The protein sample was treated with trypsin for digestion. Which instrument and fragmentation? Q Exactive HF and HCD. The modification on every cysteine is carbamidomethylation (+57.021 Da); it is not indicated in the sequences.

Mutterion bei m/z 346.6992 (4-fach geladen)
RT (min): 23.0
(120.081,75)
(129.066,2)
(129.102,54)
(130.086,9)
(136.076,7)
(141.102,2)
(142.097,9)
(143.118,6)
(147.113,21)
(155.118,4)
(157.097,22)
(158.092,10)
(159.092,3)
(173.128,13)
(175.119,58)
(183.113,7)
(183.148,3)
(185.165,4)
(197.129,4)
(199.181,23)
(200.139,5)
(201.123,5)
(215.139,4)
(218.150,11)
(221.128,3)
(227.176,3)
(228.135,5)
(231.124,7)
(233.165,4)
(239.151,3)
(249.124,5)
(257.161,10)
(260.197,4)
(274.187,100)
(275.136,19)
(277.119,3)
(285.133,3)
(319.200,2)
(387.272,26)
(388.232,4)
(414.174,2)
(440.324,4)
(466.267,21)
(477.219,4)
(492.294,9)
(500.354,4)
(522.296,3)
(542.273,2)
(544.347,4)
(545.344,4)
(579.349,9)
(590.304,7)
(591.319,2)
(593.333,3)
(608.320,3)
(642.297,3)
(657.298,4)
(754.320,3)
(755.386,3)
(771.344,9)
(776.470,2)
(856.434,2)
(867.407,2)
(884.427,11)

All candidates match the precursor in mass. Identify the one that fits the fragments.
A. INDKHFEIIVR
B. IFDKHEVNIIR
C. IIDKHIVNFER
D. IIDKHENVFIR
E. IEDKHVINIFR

A; INDKHFEIIVR.

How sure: firm, 99%
Annotated peaks:
* 120.081 = immonium F
* 158.092 = y1-NH3
* 175.119 = y1
* 199.181 = II-CO internal
* 200.139 = a2
* 227.176 = II internal
* 228.135 = b2
* 249.124 = FE-CO internal
* 257.161 = y2-NH3
* 274.187 = y2
* 277.119 = FE internal
* 285.133 = HF internal
* 387.272 = y3
* 414.174 = HFE internal
* 500.354 = y4
* 542.273 = KHFE internal
* 590.304 = b5-H2O
* 608.320 = b5
* 755.386 = b6
* 776.470 = y6
* 856.434 = a7
* 867.407 = b7-NH3
* 884.427 = b7